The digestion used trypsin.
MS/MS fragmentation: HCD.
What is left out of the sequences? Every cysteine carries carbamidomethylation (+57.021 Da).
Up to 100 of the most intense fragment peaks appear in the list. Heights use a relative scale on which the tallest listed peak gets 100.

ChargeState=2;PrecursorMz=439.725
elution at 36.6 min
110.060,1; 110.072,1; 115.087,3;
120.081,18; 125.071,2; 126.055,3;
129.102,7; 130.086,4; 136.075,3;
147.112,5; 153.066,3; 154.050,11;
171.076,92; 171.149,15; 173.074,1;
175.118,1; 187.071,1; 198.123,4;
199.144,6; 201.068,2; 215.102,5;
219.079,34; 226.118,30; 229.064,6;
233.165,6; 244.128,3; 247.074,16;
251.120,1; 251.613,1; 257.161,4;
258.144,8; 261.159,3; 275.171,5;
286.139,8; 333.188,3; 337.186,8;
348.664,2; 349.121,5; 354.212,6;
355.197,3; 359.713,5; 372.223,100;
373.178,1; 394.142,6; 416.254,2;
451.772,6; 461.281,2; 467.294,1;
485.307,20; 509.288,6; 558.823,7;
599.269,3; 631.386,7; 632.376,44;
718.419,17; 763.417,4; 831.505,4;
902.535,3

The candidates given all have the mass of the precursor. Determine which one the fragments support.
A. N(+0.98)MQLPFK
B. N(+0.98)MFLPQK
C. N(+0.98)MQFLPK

N(+0.98)MFLPQK, option B. Ion types: b and y; matched: 4 for A, 8 for B and 4 for C.

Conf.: 99%
Fragment matches:
m/z 120.081: immonium F
m/z 129.102: y1-H2O
m/z 130.086: y1-NH3
m/z 147.112: y1
m/z 198.123: PQ-CO internal
m/z 219.079: a2
m/z 226.118: PQ internal
m/z 229.064: b2-H2O
m/z 233.165: FL-CO internal
m/z 247.074: b2
m/z 257.161: y2-H2O
m/z 258.144: y2-NH3
m/z 261.159: FL internal
m/z 275.171: y2
m/z 354.212: y3-H2O
m/z 355.197: y3-NH3
m/z 372.223: y3
m/z 394.142: b3
m/z 467.294: y4-H2O
m/z 485.307: y4
m/z 632.376: y5
m/z 763.417: y6